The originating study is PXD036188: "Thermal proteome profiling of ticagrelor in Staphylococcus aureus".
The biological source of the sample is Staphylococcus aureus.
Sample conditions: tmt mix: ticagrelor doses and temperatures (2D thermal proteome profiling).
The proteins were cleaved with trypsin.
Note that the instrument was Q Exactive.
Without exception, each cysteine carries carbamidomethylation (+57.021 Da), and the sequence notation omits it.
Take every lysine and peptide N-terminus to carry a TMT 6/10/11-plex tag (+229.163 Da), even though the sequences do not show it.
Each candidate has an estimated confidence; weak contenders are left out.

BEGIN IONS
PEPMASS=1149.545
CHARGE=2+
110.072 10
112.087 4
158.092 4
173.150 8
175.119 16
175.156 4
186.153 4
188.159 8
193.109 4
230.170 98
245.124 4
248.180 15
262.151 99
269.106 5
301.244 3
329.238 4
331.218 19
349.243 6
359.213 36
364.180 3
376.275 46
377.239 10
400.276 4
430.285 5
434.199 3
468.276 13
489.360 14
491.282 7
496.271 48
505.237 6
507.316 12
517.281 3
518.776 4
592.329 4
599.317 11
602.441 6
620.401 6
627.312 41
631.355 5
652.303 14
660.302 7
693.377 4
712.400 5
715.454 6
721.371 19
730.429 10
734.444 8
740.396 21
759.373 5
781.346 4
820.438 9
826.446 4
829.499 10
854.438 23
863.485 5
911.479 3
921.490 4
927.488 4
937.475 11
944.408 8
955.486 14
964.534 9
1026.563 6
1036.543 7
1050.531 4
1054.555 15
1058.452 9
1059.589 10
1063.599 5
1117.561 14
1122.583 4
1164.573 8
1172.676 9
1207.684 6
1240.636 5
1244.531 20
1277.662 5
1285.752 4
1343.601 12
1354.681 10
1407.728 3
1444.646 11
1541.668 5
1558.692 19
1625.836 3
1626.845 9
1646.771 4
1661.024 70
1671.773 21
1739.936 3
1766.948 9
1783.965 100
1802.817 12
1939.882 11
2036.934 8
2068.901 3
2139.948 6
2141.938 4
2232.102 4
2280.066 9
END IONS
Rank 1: EHMLNTVWNYEFAGDSR 99%
Modified residues: only the fixed ones | Monoisotopic mass: 2297.0738 Da | Observed mass: 2297.075 Da | Stretches of unproven order: G14-D15
Explained peaks: 110.072: imm(H) | 112.087: imm(R-NH3) | 158.092: y1-NH3 | 175.119: y1 | 230.170: tag ion | 245.124: y2-NH3 | 262.151: y2 | 269.106: internal HM | 331.218: a1 | 359.213: b1 | 434.199: y4 | 468.276: a2 | 496.271: b2 | 505.237: y5 | 599.317: a3 | 627.312: b3 | 652.303: y6 | 712.400: a4 | 740.396: b4 | 759.373: b10++ | 781.346: y7 | 826.446: a5 | 854.438: b5 | 927.488: a6 | 937.475: b6-H2O | 944.408: y8 | 955.486: b6 | 1026.563: a7 | 1036.543: b7-H2O | 1054.555: b7 | 1058.452: y9 | 1240.636: b8 | 1244.531: y10 | 1343.601: y11 | 1354.681: b9 | 1444.646: y12 | 1541.668: y13-NH3 | 1558.692: y13 | 1646.771: b11 | 1671.773: y14 | 1802.817: y15 | 1939.882: y16 | 2036.934: b15